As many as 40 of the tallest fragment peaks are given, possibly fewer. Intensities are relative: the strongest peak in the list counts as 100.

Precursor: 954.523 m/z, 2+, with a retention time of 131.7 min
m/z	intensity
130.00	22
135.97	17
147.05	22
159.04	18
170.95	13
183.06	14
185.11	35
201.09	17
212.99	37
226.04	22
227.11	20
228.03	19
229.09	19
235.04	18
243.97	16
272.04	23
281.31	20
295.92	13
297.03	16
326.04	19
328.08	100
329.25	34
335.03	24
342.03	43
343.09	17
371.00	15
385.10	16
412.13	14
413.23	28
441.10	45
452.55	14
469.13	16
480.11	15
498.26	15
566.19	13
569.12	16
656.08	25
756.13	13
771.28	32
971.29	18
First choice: VLDLIVNGISIN(deam)SAYTSK
Certainty: fairly confident, 85%
Lower-ranked matches: VLDLIVN(deam)GISINSAYTSK [doubtful, 10%]
Explained intensity: 46%
Bonds covered: 10 of 17
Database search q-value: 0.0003
Precursor neutral mass: 1907.031 Da
Order taken from the database: V1-L2, I5-I9, S10-I11, T16-S17
Labelled peaks (top candidate): 147.05: y1 | 335.03: y3 | 498.26: y4 | 569.12: y5 | 656.08: y6 | 771.28: y7 | 971.29: y9 | 212.99: b2 | 328.08: b3 | 441.10: b4 | 130.00: y1-NH3 | 480.11: y4-H2O | 185.11: a2 | 135.97: Y immonium

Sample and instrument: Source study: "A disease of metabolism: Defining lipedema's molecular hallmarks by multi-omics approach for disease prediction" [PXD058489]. The sample was taken from Homo sapiens. Sample details: run type: fraction series; material: subcutaneous adipose tissue; fraction: gel slice 1. Protease for the digest: trypsin. Tandem mass spectra were obtained on Orbitrap Fusion Lumos. Fragments were measured at unit resolution, so match them within 0.5 m/z.